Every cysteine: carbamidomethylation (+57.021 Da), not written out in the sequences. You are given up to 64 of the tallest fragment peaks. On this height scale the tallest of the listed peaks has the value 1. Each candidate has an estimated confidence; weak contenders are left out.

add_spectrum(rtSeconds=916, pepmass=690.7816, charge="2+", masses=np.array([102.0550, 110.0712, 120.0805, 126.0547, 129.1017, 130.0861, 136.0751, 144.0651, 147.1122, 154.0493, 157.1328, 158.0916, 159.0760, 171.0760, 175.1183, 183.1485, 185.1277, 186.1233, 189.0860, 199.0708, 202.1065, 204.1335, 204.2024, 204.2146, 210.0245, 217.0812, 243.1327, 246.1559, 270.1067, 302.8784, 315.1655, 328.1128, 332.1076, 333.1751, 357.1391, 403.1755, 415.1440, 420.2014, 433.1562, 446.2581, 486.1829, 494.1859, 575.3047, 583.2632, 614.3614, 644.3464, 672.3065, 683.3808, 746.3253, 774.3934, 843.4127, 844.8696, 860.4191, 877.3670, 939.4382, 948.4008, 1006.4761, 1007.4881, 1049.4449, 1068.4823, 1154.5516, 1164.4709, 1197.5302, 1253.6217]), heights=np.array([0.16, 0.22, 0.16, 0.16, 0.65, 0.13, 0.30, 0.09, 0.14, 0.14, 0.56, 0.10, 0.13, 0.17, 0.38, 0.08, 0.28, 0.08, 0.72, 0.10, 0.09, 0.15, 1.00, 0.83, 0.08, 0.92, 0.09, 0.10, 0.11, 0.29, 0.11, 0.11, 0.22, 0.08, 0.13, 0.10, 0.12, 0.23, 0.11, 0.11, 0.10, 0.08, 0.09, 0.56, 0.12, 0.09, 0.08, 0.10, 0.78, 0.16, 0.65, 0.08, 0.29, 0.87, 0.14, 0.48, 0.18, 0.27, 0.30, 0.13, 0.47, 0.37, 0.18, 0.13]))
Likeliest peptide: SEDTAMYFCTR
ID confidence: near certain
Formula: C57H85N15O21S2 | Monoisotopic mass: 1379.5486 Da | Precursor mass error: +0.0 ppm | Share of listed intensity explained: 41% | Backbone bonds with an ion: 7 of 10 | Protein match: Ig Heavy chain (IgH, A0A0F7W8R9) | Location: 87-97 | Order not fixed by the main ion series: S1-E2, F8-T10
Fragment annotation: imm(E) (102.0550); imm(F) (120.0805); imm(Y) (136.0751); y1-NH3 (158.0916); y1 (175.1183); a2 (189.0860); b2-H2O (199.0708); b2 (217.0812); b3 (332.1076); b4-H2O (415.1440); b4 (433.1562); b5-H2O (486.1829); y4 (583.2632); y5 (746.3253); y6 (877.3670); y7 (948.4008); y8 (1049.4449); y9 (1164.4709)
Probable co-eluting peptide: ALEESNYELEGK [z=2] - y1 (147.1122); b2 (185.1277); y2 (204.1335); y3 (333.1751); y4 (446.2581); y5 (575.3047); y8 (939.4382); y9 (1068.4823); y10 (1197.5302)

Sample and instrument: The sample was sourced from Mus musculus. Conditions of this sample: genotype: wild type; treatment: anti-MCCA antibody pull-down. enzyme=trypsin. Spectra were acquired by HCD fragmentation; the instrument was Q Exactive.